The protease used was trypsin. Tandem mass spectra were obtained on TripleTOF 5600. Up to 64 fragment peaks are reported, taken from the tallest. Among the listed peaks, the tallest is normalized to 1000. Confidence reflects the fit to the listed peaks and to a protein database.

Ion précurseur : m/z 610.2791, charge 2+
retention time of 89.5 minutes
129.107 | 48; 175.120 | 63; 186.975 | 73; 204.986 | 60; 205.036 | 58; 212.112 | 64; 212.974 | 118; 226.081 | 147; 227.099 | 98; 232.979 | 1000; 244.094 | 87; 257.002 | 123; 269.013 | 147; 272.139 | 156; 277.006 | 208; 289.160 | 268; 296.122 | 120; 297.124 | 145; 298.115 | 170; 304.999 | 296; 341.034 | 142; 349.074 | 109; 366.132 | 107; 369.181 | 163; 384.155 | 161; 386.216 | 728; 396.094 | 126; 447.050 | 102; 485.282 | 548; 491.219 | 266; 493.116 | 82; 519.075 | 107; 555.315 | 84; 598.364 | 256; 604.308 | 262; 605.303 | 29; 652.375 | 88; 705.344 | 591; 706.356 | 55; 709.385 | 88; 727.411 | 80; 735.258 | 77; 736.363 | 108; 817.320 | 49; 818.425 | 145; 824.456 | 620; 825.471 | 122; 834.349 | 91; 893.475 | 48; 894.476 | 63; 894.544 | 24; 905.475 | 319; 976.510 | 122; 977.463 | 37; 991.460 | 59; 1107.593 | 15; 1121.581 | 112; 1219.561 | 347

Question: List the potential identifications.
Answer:
1) NNS[Phospho]PEIVPNR - 0.99

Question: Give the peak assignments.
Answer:
- 175.12: y1
- 272.14: y2-NH3
- 289.16: y2
- 298.12: b3-H3PO4
- 386.22: y3
- 396.09: b3
- 485.28: y4
- 598.36: y5
- 709.39: y6-H2O
- 727.41: y6
- 735.26: b6
- 736.36: b7-H3PO4
- 817.32: b7-NH3
- 824.46: y7
- 834.35: b7
- 893.48: y8-H3PO4
- 991.46: y8